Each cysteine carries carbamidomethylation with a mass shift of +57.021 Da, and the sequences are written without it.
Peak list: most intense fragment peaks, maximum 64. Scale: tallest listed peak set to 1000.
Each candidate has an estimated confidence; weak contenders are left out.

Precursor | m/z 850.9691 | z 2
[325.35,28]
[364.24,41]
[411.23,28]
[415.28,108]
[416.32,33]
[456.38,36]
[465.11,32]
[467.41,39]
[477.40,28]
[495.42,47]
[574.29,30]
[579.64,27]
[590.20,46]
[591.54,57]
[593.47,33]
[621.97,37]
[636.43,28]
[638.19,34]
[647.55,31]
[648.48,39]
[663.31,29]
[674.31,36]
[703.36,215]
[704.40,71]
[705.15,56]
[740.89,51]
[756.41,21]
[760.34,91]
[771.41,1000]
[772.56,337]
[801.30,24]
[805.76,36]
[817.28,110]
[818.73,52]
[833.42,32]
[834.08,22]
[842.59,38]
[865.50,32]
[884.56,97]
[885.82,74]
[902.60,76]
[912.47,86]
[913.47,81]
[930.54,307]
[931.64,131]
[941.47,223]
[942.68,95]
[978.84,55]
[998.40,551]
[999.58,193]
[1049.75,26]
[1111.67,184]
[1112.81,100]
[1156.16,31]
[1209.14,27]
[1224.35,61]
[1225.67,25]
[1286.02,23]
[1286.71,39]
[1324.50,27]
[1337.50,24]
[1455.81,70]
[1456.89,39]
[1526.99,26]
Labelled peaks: 674.31 is y6+ | 771.41 is y7+ | 884.56 is y8+ | 941.47 is y9+ | 998.40 is y10+ | 1111.67 is y11+ | 364.24 is b3+ | 477.40 is b4+ | 590.20 is b5+ | 703.36 is b6+ | 760.34 is b7+ | 817.28 is b8+ | 930.54 is b9+ | 1455.81 is b14+ | 912.47 is b9-H2O+ | 1324.50 is b13-H2O+ | 902.60 is a9+ | 704.40 is b6+ iso1 | 772.56 is y7+ iso1 | 931.64 is b9+ iso1 | 999.58 is y10+ iso1 | 1112.81 is y11+ iso1 | 1456.89 is b14+ iso1
Assignment: YEALLLGGLPEEGLAR
Assignment confidence: very high, 99%
Close rivals: nothing close
PTMs: none
Calculated monoisotopic mass: 1699.9145 Da
Explained intensity: 71%
Backbone bonds with an ion: 9 of 15
Observed mass: 1699.924 Da
Order not fixed by the main ion series: Y1-A3, E11-L14, A15-R16

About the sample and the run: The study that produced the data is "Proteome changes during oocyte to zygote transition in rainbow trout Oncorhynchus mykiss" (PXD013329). Sample organism: Oncorhynchus mykiss. The sample: material: egg; extract: 1% SDS lysate, in-gel trypsin digest. Enzyme used for proteolysis: trypsin. Fragmentation was carried out by CID, with LTQ Orbitrap Elite as the instrument. The fragment scans are low resolution (about ±0.5 m/z).